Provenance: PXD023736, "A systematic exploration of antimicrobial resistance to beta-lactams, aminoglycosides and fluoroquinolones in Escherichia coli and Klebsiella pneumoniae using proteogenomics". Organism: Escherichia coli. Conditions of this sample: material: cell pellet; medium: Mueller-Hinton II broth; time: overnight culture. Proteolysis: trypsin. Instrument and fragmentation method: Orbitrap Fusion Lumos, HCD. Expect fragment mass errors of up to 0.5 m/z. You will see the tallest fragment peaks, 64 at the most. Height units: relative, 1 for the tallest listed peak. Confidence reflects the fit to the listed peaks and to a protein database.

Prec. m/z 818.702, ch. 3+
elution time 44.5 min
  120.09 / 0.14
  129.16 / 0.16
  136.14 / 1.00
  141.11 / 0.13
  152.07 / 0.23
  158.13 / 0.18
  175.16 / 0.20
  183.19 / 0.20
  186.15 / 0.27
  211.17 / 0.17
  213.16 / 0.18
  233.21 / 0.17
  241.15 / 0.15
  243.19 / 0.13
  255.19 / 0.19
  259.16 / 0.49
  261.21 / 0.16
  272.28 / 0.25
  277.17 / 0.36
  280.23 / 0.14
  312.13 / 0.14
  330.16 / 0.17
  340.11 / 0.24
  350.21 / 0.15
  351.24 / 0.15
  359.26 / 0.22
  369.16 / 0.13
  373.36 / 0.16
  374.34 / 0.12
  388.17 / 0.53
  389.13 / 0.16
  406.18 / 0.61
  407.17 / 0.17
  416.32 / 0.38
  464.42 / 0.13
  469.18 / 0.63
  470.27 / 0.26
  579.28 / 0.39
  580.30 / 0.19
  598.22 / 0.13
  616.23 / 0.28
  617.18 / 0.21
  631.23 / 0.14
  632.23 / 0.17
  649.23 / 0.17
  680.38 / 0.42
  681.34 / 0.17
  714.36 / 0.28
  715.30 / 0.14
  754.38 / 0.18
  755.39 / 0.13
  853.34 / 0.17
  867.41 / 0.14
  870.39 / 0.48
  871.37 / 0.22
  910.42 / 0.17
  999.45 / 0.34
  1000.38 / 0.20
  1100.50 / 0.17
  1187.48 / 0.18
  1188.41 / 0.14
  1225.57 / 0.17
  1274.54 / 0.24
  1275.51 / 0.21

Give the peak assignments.
  136.14 immonium Y
  870.39 y7
  680.38 y6
  579.28 y5
  416.32 y4
  999.45 y8
  186.15 b2
  272.28 y2
  1274.54 y11
  359.26 y3
  871.37 y7 M+1
  1275.51 y11 M+1
  175.16 y1
  1000.38 y8 M+1
  580.30 y5 M+1
  255.19 b3-H2O or y2-NH3
  158.13 a2 or y1-NH3
  1187.48 y10
  1100.50 y9
  681.34 y6 M+1
  330.16 b4
  632.23 b7-NH3
  649.23 b7
  312.13 b4-H2O
  631.23 b7-H2O
  1188.41 y10 M+1

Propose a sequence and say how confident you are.
NASGTM(ox)APLSAYSSTEW(kyn)TYGSPR (0.90)